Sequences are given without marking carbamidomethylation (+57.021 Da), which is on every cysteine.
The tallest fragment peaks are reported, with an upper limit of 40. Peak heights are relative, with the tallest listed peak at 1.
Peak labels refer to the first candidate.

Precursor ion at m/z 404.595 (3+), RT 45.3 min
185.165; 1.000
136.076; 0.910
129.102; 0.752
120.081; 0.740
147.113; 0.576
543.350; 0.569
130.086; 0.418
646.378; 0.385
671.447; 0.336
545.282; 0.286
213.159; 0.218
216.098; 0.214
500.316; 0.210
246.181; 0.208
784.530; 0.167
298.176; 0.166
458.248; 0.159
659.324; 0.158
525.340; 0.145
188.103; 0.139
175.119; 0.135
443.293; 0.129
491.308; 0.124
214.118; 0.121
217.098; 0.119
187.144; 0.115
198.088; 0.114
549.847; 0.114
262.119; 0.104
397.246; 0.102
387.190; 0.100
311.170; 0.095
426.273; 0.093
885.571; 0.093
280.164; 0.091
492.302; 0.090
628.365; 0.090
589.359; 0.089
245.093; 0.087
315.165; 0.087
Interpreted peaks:
129.102,y1-H2O+
130.086,y1-NH3+
147.113,y1+
185.165,a2+
188.103,internal NT-CO
198.088,internal NT-H2O
213.159,b2+
214.118,internal VN
216.098,internal NT
246.181,y2+
280.164,internal PSI-H2O
298.176,internal PSI
315.165,internal VNT
397.246,internal PSIV
426.273,internal IKPS
443.293,y8++
491.308,y9-H2O++
500.316,y9++
525.340,y5-H2O+
543.350,y5+
549.847,y10++
671.447,y6+
784.530,y7+
885.571,y8+
Rank 1: LVNTIKPSIVK
Probability correct: 99%
Backbone bonds with an ion: 8 of 10 | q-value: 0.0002 | From protein: Calponin-homology (CH) domain-containing protein (GEV33_003237, A0A8J6HRK7) | Residues: 49-59 | Organism: Tenebrio molitor | Observed mass: 1210.763 Da

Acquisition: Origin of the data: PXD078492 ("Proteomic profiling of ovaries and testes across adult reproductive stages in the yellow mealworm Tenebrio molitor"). organism=Tenebrio molitor. Conditions of this sample: material: ovary; time: 1 days post-eclosion. Cleavage enzyme: trypsin. Acquired on Q Exactive HF with HCD.